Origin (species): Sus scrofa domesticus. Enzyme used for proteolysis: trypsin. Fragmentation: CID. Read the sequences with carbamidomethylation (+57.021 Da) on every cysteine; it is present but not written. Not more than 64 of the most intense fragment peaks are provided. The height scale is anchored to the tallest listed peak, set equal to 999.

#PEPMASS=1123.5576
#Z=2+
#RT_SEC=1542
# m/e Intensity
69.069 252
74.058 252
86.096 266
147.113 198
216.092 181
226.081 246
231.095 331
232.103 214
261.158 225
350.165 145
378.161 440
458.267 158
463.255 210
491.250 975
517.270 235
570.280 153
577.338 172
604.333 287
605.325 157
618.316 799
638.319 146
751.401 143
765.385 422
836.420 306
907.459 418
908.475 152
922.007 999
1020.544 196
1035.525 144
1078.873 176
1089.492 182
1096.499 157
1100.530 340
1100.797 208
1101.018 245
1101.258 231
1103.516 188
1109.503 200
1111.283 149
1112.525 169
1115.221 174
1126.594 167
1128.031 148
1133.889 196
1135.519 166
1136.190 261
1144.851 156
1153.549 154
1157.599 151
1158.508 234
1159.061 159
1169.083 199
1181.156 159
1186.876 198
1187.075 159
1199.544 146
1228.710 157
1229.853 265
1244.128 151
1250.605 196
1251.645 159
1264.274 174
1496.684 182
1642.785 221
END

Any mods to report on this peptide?
No.

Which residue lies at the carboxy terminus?
That is lysine (K).

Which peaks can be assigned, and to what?
- 147.113: y1
- 517.270: y4
- 618.316: y5
- 765.385: y6
- 836.420: y7
- 907.459: y8
- 1020.544: y9
- 1642.785: y14
- 231.095: b2
- 378.161: b3
- 491.250: b4
- 604.333: b5
- 751.401: b6
- 350.165: a3
- 463.255: a4
- 86.096: Imm-L/I

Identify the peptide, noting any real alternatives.
TEFLIFMNTELAAFTQNQK - 0.99

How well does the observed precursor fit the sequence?
The expected m/z is 1123.5617, making the error -3.7 ppm.

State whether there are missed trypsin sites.
None.

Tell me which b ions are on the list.
b2, b3, b4, b5 and b6.